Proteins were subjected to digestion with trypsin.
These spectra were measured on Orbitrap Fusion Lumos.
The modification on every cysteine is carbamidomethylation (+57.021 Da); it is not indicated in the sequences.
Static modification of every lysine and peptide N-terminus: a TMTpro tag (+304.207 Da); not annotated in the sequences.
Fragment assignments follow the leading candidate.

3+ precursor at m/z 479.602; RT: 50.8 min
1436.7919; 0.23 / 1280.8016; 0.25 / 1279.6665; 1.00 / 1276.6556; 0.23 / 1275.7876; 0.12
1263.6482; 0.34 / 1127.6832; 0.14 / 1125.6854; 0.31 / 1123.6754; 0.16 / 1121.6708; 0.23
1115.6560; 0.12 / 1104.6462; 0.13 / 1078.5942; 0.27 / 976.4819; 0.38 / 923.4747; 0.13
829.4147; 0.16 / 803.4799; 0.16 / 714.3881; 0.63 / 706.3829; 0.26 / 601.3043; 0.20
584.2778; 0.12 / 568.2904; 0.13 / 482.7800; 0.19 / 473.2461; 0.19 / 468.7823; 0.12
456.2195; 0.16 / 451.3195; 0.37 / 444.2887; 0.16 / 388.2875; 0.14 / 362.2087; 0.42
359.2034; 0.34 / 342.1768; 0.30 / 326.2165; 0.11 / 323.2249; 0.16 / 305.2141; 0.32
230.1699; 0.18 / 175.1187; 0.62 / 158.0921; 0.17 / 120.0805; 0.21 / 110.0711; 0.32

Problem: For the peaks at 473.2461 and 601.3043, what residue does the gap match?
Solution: They sit 128.0582 apart, and that matches glutamine (Q) (residue mass 128.0586).

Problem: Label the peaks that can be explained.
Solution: y1 = 175.1187, y3 = 359.2034, y4 = 473.2461, y5 = 601.3043, y6 = 714.3881, y7 = 829.4147, y8 = 976.4819, b3(2+) = 362.2087, b5(2+) = 482.7800, b6 = 1078.5942, y1-NH3 = 158.0921, y3-NH3 = 342.1768, y4-NH3 = 456.2195, y5-NH3 = 584.2778, b3-NH3 = 706.3829, precursor = 1436.7919, Imm-F = 120.0805, tag ion = 305.2141

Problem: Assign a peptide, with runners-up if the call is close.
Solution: RFDLQNPSR [confident, 99%]

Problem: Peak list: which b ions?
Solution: b3, b5 and b6.